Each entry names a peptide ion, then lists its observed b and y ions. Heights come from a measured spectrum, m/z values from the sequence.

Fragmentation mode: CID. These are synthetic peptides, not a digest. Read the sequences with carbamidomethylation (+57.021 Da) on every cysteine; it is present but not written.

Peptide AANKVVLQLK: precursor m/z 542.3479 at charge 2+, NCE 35
[257.124, 1169] <b3>
[260.197, 2922] <y2>
[292.182, 284] <b6^2>
[350.242, 199] <y6^2>
[385.219, 2042] <b4>
[388.255, 1807] <y3>
[412.753, 1091] <b8^2>
[414.289, 1609] <y7^2>
[469.295, 1080] <b9^2>
[471.311, 5332] <y8^2>
[484.288, 4612] <b5>
[501.340, 5771] <y4>
[506.829, 2512] <y9^2>
[583.356, 3257] <b6>
[600.408, 8506] <y5>
[696.440, 2296] <b7>
[699.476, 10000] <y6>
[824.499, 4011] <b8>
[827.571, 2058] <y7>
[937.583, 6255] <b9>
[941.614, 743] <y8>
[1012.651, 37] <y9>

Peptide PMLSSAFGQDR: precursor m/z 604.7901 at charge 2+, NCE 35
[175.119, 240] <y1>
[229.101, 3579] <b2>
[290.146, 485] <y2>
[311.651, 68] <y5^2>
[342.185, 2515] <b3>
[347.169, 73] <y6^2>
[390.685, 116] <y7^2>
[418.204, 870] <y3>
[429.217, 1493] <b4>
[434.201, 113] <y8^2>
[475.226, 5688] <y4>
[490.743, 623] <y9^2>
[516.249, 1093] <b5>
[556.264, 459] <y10^2>
[587.286, 6499] <b6>
[622.294, 5513] <y5>
[693.331, 3252] <y6>
[734.354, 1426] <b7>
[780.363, 4827] <y7>
[791.376, 249] <b8>
[867.396, 8462] <y8>
[919.434, 526] <b9>
[980.480, 10000] <y9>
[1034.461, 1094] <b10>
[1111.520, 861] <y10>

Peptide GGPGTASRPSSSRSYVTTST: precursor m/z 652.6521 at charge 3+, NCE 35
[207.098, 362] <y2>
[212.103, 51] <b3>
[269.124, 178] <b4>
[308.145, 213] <y3>
[370.172, 425] <b5>
[391.201, 144] <b9^2>
[409.193, 519] <y4>
[441.209, 373] <b6>
[478.233, 66] <b11^2>
[501.249, 39] <y9^2>
[508.261, 204] <y5>
[521.749, 82] <b12^2>
[528.241, 130] <b7>
[544.765, 294] <y10^2>
[588.281, 292] <y11^2>
[636.807, 343] <y12^2>
[643.316, 665] <b14^2>
[671.325, 41] <y6>
[684.342, 283] <b8>
[714.857, 861] <y13^2>
[724.847, 773] <b15^2>
[758.357, 2690] <y7>
[758.374, 2690] <y14^2>
[774.382, 5215] <b16^2>
[781.395, 24] <b9>
[793.892, 3550] <y15^2>
[824.906, 4285] <b17^2>
[844.416, 1422] <y16^2>
[868.427, 324] <b10>
[872.927, 886] <y17^2>
[875.429, 10000] <b18^2>
[914.458, 48] <y8>
[918.945, 8662] <b19^2>
[921.453, 221] <y18^2>
[955.459, 22] <b11>
[1001.490, 19] <y9>
[1042.491, 16] <b12>
[1088.522, 73] <y10>
[1175.554, 8] <y11>
[1272.607, 45] <y12>
[1285.624, 3] <b14>

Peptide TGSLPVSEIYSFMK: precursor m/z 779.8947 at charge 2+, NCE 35
[246.108, 338] <b3>
[278.153, 109] <y2>
[359.193, 424] <b4>
[425.222, 125] <y3>
[456.245, 83] <b5>
[459.225, 19] <y7^2>
[502.742, 92] <y8^2>
[512.254, 607] <y4>
[552.276, 64] <y9^2>
[555.314, 390] <b6>
[600.802, 2445] <y10^2>
[642.346, 214] <b7>
[657.344, 1075] <y11^2>
[675.317, 799] <y5>
[729.371, 368] <y13^2>
[771.388, 681] <b8>
[788.401, 468] <y6>
[884.472, 325] <b9>
[917.444, 416] <y7>
[1004.476, 1361] <y8>
[1047.536, 415] <b10>
[1103.544, 393] <y9>
[1134.568, 93] <b11>
[1200.597, 10000] <y10>
[1281.636, 55] <b12>
[1313.681, 217] <y11>
[1400.713, 118] <y12>
[1412.677, 113] <b13>
[1457.734, 19] <y13>

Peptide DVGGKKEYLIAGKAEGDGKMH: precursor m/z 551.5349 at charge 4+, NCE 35
[156.077, 67] <y1>
[195.783, 7] <b6^3>
[208.110, 8] <y3^2>
[215.103, 318] <b2>
[229.124, 26] <b5^2>
[236.620, 230] <y4^2>
[258.446, 14] <y7^3>
[272.124, 63] <b3>
[282.125, 13] <y8^3>
[287.117, 172] <y2>
[293.152, 9] <b8^3>
[293.171, 9] <b6^2>
[294.134, 25] <y5^2>
[322.645, 82] <y6^2>
[329.146, 80] <b4>
[330.847, 14] <b9^3>
[357.693, 59] <b7^2>
[367.510, 96] <y11^3>
[387.166, 60] <y7^2>
[392.220, 4] <b11^3>
[405.205, 316] <y12^3>
[411.228, 20] <b12^3>
[415.212, 58] <y3>
[422.685, 162] <y8^2>
[439.224, 175] <b8^2>
[453.926, 78] <b13^3>
[457.241, 207] <b5>
[472.234, 598] <y4>
[477.605, 915] <b14^3>
[486.732, 512] <y9^2>
[495.766, 273] <b9^2>
[497.254, 134] <y14^3>
[515.243, 1425] <y10^2>
[520.619, 238] <b15^3>
[539.626, 334] <b16^3>
[540.268, 316] <y15^3>
[550.761, 1] <y11^2>
[552.308, 17] <b10^2>
[577.969, 419] <b17^3>
[582.966, 174] <y16^3>
[585.336, 121] <b6>
[587.261, 152] <y5>
[587.827, 216] <b11^2>
[607.303, 1898] <y12^2>
[616.338, 107] <b12^2>
[639.674, 183] <b19^3>
[644.282, 722] <y6>
[644.672, 722] <y18^3>
[663.845, 10000] <y13^2>
[680.385, 316] <b13^2>
[683.354, 459] <b20^3>
[696.702, 142] <y20^3>
[714.378, 134] <b7>
[715.904, 95] <b14^2>
[745.377, 263] <y14^2>
[773.325, 238] <y7>
[780.425, 177] <b15^2>
[808.936, 72] <b16^2>
[809.898, 96] <y15^2>
[844.362, 412] <y8>
[866.449, 347] <b17^2>
[873.946, 58] <y16^2>
[877.441, 87] <b8>
[894.960, 27] <b18^2>
[959.007, 75] <b19^2>
[966.504, 14] <y18^2>
[972.457, 46] <y9>
[990.525, 108] <b9>
[1024.528, 2] <b20^2>
[1029.478, 30] <y10>
[1044.549, 2] <y20^2>
[1100.515, 19] <y11>
[1103.609, 44] <b10>
[1174.647, 16] <b11>